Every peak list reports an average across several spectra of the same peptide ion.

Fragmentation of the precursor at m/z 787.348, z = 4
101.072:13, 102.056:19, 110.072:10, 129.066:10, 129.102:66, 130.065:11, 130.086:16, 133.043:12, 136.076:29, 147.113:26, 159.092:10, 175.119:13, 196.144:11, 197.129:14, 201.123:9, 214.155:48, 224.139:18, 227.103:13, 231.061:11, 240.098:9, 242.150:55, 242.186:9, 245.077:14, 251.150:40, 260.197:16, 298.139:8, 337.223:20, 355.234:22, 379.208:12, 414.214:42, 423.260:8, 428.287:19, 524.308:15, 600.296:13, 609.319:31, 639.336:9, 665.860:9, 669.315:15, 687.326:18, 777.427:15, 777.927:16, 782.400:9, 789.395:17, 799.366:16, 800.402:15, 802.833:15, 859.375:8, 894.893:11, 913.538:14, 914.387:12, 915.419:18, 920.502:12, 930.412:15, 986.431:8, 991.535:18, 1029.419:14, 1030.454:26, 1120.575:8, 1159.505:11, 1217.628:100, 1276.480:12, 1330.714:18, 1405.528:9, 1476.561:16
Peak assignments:
101.072 Q immonium
102.056 E immonium
110.072 H immonium
129.102 y1-H2O
130.086 y1-NH3
133.043 C(cam) immonium
136.076 Y immonium
147.113 y1
159.092 W immonium
201.123 SL internal
231.061 DD internal
242.186 y2-H2O
245.077 DE internal
251.150 b2
260.197 y2
414.214 b3
423.260 y3
524.308 y4
600.296 b4
639.336 y5
669.315 b5-H2O
687.326 b5
782.400 b6-H2O
799.366 y6
800.402 b6
802.833 y13²⁺
859.375 y14²⁺
894.893 y15²⁺
914.387 y7
930.412 y16²⁺
1029.419 y8
1030.454 b8
1159.505 b9
1276.480 y10
1405.528 y11
1476.561 y12
Candidate sequences:
1. LHYWSLDDEQAAIKAESC(cam)DDC(cam)DTYLK, 99%
Molecular formula: C135H200N34O49S2; Theoretical neutral mass: 3145.3645 Da; Matched intensity: 52%; Protein: Protein FdhE (fdhE, P13024); Species: Escherichia coli; Order not shown by the fragments: L1-H2, S17-C18

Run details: Material from Escherichia coli was analysed. Method used for fragmentation: HCD.